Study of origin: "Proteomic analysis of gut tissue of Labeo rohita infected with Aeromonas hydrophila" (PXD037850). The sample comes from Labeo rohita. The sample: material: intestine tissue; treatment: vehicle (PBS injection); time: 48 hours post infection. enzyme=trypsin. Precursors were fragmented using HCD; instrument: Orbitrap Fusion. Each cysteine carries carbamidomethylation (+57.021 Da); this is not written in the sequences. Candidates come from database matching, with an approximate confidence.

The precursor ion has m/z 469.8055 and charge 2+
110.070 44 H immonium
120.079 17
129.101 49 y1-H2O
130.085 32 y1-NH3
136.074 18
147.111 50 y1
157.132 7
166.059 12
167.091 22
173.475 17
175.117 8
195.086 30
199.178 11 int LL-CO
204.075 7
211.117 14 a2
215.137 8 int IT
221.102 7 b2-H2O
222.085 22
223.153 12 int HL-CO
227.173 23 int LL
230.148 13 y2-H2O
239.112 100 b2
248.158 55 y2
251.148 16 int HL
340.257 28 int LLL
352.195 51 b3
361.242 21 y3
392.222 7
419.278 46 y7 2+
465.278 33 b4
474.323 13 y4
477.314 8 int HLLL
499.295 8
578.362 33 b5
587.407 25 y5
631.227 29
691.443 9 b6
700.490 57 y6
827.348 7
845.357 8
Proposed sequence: THLLLITK, 0.99
PTMs: none; Molecular formula: C44H79N11O11; Calculated monoisotopic mass: 937.5961 Da; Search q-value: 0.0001; Protein: Endoplasmic reticulum resident protein 27 (H4Q32_011624, A0ABQ8MJW8); Measured neutral mass: 937.596 Da